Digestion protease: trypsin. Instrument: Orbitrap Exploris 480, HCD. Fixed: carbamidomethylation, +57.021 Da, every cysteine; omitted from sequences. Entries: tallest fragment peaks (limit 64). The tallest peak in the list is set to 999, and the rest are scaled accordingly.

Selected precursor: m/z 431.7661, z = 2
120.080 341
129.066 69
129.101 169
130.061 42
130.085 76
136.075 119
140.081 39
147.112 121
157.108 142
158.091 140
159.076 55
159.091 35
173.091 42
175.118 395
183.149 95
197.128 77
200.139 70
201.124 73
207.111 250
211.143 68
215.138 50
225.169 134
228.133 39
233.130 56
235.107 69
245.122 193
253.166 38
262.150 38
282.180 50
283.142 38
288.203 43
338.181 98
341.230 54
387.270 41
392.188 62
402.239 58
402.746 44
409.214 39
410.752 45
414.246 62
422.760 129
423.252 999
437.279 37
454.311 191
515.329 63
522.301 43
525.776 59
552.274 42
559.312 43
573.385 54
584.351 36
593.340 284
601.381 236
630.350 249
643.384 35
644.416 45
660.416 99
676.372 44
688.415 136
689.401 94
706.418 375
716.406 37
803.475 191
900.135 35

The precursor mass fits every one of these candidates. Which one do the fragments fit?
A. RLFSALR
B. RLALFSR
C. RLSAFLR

RLALFSR, listed as B.

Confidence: 99%
Peak assignments: 120.080 (Imm-F), 157.108 (y1-H2O+), 158.091 (y1-NH3+), 175.118 (y1+), 207.111 (internal-FS-CO), 235.107 (internal-FS), 245.122 (y2-NH3+), 253.166 (b2-NH3+), 262.150 (y2+), 341.230 (b3+), 392.188 (y3-NH3+), 409.214 (y3+), 422.760 (parent-H2O++), 423.252 (parent-NH3++), 454.311 (b4+), 522.301 (y4+), 573.385 (a5+), 584.351 (b5-NH3+), 593.340 (y5+), 601.381 (b5+), 660.416 (a6+), 688.415 (b6+), 689.401 (y6-NH3+), 706.418 (y6+)